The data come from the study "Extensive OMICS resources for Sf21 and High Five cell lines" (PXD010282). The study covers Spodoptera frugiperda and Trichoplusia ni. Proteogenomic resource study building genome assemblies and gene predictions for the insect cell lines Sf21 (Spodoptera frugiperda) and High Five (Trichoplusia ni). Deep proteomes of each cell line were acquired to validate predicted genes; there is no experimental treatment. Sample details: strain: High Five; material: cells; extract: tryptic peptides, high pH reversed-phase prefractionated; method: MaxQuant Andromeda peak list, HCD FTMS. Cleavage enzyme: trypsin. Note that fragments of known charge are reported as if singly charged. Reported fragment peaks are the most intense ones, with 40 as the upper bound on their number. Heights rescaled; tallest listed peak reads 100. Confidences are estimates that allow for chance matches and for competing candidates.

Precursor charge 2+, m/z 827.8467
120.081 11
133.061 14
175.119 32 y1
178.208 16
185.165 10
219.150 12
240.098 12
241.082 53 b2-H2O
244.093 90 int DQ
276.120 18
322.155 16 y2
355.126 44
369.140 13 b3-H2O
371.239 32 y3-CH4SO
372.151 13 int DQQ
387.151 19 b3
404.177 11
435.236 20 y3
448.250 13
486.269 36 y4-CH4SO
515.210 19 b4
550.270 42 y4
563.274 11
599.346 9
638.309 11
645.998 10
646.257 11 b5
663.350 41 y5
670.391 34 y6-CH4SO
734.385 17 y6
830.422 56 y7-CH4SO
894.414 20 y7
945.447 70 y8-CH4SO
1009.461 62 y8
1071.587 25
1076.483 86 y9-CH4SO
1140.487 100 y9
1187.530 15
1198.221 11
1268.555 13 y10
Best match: [Acetyl]-TDQQMDC[Carbamidomethyl]ALDLM[Oxidation]R
Match confidence: very high, 99%
Explained intensity: 78%
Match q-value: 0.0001
Order not shown by the fragments: T1-Q3